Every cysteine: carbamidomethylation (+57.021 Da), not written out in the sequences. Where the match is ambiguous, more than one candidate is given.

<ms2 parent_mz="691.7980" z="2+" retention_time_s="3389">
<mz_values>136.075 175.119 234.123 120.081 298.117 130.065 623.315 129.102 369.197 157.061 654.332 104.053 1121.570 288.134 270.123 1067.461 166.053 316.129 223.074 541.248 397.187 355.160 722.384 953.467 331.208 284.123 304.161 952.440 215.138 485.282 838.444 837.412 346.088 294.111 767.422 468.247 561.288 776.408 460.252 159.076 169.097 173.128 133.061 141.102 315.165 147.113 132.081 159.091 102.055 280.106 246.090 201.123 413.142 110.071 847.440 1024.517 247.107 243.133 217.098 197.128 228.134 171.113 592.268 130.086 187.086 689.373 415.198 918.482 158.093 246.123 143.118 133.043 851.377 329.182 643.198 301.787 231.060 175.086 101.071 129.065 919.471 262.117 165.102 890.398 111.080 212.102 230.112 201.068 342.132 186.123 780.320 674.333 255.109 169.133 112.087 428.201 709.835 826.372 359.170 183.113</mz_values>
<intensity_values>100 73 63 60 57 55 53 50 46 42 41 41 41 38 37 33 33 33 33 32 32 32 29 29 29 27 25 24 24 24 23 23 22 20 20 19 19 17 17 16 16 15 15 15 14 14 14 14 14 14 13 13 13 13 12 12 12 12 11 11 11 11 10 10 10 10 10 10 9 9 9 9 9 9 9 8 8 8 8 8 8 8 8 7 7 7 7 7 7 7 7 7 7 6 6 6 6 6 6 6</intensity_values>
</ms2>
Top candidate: EWDDDVYEGVR
Assignment confidence: secure
PTMs: none
Formula: C60H83N15O23
Explained intensity: 29%
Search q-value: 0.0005
Ions assigned: 102.06: a1, 112.09: immonium R-NH3, 136.08: immonium Y, 158.09: y1-NH3, 159.09: immonium W, 175.12: y1, 288.13: a2, 298.12: b2-H2O, 316.13: b2, 331.21: y3, 346.09: internal-DDD, 413.14: b3-H2O, 460.25: y4, 623.32: y5, 643.20: b5-H2O, 722.38: y6, 837.41: y7, 952.44: y8, 1067.46: y9

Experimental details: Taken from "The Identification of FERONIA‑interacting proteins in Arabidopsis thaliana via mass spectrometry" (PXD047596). The specimen is from Arabidopsis thaliana. Proteolysis was carried out with trypsin. Instrument = Q Exactive HF-X; fragmentation = HCD.